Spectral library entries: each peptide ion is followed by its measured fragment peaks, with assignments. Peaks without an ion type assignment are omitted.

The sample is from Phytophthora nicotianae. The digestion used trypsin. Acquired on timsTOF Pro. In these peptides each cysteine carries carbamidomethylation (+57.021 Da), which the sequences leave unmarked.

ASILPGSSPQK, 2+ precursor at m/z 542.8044
254.153; 3% (b3-18)
272.162; 2% (b3)
372.229; 4% (y3)
407.229; 2% (y8^2)
546.289; 1% (y5)
603.313; 5% (y6)
682.349; 6% (y7-18)
700.364; 100% (y7)
813.449; 9% (y8)
926.540; 3% (y9)
Est. probability: 99%

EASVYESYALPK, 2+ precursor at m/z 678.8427
244.165; 2% (y2)
270.108; 3% (b3-18)
359.192; 5% (a4)
369.179; 4% (b4-18)
387.191; 2% (b4)
591.357; 9% (y5)
661.291; 2% (b6-18)
789.420; 3% (y7-18)
807.427; 59% (y7)
970.493; 100% (y8)
1000.420; 3% (b9)
1069.563; 5% (y9)
1156.592; 32% (y10)
Est. probability: 99%

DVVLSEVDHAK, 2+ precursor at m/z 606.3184
314.173; 11% (b3)
355.215; 5% (y3)
470.239; 5% (y4)
569.305; 8% (y5)
625.323; 2% (b6-18)
681.326; 2% (y6-17)
698.350; 15% (y6)
785.382; 92% (y7)
880.459; 4% (y8-18)
898.467; 100% (y8)
979.517; 1% (y9-18)
994.483; 2% (b9)
997.537; 65% (y9)
1211.638; 57% (p)
Est. probability: 99%

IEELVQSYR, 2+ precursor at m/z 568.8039
215.142; 2% (a2)
243.135; 5% (b2)
354.163; 7% (b3-18)
372.179; 12% (b3)
425.216; 9% (y3)
457.267; 4% (a4)
471.247; 2% (int. EELV)
485.258; 6% (b4)
503.255; 2% (y8-18^2)
535.268; 4% (y4-18)
553.277; 42% (y4)
559.795; 2% (p-18^2)
584.330; 1% (b5)
652.344; 59% (y5)
694.384; 2% (b6-18)
748.407; 3% (y6-17)
765.429; 32% (y6)
876.462; 10% (y7-18)
894.474; 100% (y7)
1005.506; 8% (y8-18)
1023.518; 50% (y8)
Est. probability: 99%

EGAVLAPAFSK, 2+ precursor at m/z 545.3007
240.099; 7% (b3-18)
339.167; 10% (b4-18)
381.216; 5% (y3)
531.296; 3% (y5-18)
549.307; 48% (y5)
602.330; 5% (y6-18)
620.346; 44% (y6)
733.428; 100% (y7)
832.497; 24% (y8)
903.533; 6% (y9)
Est. probability: 99%

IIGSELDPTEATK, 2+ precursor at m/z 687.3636
227.178; 3% (b2)
565.264; 7% (y11-18^2)
574.283; 9% (y11^2)
613.362; 6% (b6)
622.310; 12% (y12-17^2)
630.821; 4% (y12^2)
646.343; 24% (y6)
728.383; 6% (b7)
761.374; 24% (y7)
874.457; 22% (y8)
1003.503; 7% (y9)
1090.522; 12% (y10)
1147.555; 100% (y11)
Est. probability: 99%